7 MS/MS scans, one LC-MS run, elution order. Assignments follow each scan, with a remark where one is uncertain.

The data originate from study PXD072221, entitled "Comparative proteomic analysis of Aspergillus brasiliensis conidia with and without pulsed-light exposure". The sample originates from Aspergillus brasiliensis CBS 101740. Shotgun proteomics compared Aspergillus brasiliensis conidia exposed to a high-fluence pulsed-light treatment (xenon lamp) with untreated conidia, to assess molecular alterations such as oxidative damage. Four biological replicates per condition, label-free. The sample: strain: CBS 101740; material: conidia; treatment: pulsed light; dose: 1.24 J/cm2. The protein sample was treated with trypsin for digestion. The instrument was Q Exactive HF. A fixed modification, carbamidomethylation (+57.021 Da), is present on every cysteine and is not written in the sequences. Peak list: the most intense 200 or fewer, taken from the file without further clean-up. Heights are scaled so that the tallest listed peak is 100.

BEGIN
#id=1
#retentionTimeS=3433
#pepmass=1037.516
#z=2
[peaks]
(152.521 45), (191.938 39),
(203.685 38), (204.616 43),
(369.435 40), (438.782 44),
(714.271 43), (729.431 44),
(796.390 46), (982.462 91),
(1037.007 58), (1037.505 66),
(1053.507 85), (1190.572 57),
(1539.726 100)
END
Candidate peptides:
  LTGYVFTTHAWVQSYGSR as its M+1 isotope: 90%
Peak assignments: 796.390 = y7, 982.462 = y8, 1037.007 = prec++, 1037.505 = prec++ 13C, 1053.507 = y9, 1190.572 = y10, 1539.726 = y13

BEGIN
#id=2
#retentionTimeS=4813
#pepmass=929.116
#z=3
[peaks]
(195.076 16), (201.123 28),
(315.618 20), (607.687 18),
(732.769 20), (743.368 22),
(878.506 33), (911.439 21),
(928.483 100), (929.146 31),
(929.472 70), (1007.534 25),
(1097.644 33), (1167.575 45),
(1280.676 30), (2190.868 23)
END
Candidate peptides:
  MVHNGIEYGDM[+15.9949]QLICEAYDILKR as its M+1 isotope: 25%
  M[+15.9949]VHNGIEYGDMQLICEAYDILKR as its M+1 isotope: 25%
  something else: 50%
Localization is not certain.
Peak assignments for the leading candidate: 878.506 = y7, 1007.534 = y8, 1167.575 = y9, 1280.676 = y10

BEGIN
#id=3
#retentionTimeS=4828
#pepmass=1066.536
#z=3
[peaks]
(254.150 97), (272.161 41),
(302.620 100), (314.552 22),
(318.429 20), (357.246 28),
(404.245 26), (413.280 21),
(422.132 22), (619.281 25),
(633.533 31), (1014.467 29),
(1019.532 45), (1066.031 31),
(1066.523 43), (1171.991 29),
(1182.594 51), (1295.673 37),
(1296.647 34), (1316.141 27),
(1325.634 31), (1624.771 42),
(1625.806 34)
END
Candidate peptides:
  LSAIYGGTYMLNTSVDDVLYDESGKVSGIK as its M+2 isotope: 60%
  something else: 40%
Peak assignments: 254.150 = b3-H2O, 272.161 = b3, 404.245 = y4, 1019.532 = y10, 1182.594 = y11, 1295.673 = y12, 1316.141 = y25-NH3++, 1624.771 = y15

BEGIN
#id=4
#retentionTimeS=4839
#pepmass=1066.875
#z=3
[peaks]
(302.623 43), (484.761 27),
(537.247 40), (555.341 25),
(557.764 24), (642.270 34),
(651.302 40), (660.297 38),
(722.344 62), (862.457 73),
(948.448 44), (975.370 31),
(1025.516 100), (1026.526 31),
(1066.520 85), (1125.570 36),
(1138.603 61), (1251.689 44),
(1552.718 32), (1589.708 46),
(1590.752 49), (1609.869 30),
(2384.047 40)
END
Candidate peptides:
  YPNYLAPEPVNSEDPLFLLYTSGSTGKPK as its M+1 isotope: 90%
Peak assignments: 642.270 = int. PVNSED, 651.302 = b5, 722.344 = b6, 862.457 = y9, 948.448 = b8, 1025.516 = y10, 1026.526 = y10 13C, 1125.570 = y21++, 1138.603 = y11, 1251.689 = y12, 1589.708 = b14

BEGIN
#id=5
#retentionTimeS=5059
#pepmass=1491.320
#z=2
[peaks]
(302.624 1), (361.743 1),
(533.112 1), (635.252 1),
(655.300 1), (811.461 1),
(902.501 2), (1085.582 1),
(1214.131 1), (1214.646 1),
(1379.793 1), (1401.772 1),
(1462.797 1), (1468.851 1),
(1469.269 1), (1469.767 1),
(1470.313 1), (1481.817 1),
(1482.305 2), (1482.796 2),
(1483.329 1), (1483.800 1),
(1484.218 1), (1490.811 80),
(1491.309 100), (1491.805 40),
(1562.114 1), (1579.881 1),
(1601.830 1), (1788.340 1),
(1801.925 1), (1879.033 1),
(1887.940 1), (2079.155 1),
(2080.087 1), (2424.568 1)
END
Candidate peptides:
  IVVLEQELVRAEAESLVAEAQLSNITR as its M+1 isotope: 90%
Peak assignments: 811.461 = b7, 902.501 = y8, 1085.582 = y20++, 1214.131 = y22++, 1379.793 = b12, 1401.772 = y13, 1481.817 = prec-H2O++, 1482.305 = prec-NH3++, 1482.796 = prec-NH3++ 13C, 1490.811 = prec++, 1491.309 = prec++ 13C, 1491.805 = prec++ 13C2, 1579.881 = b14, 1601.830 = y15, 1801.925 = y17, 1879.033 = b17, 2079.155 = b19

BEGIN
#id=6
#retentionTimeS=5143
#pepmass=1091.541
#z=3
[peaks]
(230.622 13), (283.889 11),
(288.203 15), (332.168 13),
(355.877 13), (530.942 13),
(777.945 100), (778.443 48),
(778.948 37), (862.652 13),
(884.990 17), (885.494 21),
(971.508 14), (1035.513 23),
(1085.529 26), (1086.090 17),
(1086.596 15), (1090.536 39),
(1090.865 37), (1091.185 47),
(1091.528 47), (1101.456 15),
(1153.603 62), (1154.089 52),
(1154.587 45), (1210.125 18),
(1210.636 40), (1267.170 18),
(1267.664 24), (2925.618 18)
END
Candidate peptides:
  CFDDAEIIHVEGDVDPIRDLTIISEELR as its M+3 isotope: 60%
  something else: 40%
Peak assignments: 288.203 = y2, 777.945 = y13++, 778.443 = y13++ 13C, 778.948 = y13++ 13C2, 884.990 = y15++, 885.494 = y15++ 13C, 1090.536 = prec+++, 1090.865 = prec+++ 13C, 1101.456 = b9, 1153.603 = y20++, 1210.125 = y21++, 1210.636 = y21++ 13C

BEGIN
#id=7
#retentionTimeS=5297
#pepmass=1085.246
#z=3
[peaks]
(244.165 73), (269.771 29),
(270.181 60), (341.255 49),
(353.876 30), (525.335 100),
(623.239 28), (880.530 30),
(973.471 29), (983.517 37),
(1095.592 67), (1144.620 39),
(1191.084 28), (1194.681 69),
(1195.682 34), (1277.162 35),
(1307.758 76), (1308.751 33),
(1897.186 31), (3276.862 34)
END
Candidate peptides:
  VLGVM[+15.9949]ALLDEEETDWKVIVIDINDPLAPK as its M+2 isotope: 50%
  VLGVMALLDEEETDW[+15.9949]KVIVIDINDPLAPK as its M+2 isotope: 10%
  something else: 40%
Localization is not certain.
Peak assignments for the leading candidate: 244.165 = y2, 270.181 = b3, 341.255 = int. KVI, 525.335 = y5, 1095.592 = y10, 1194.681 = y11, 1195.682 = y11 13C, 1307.758 = y12, 1308.751 = y12 13C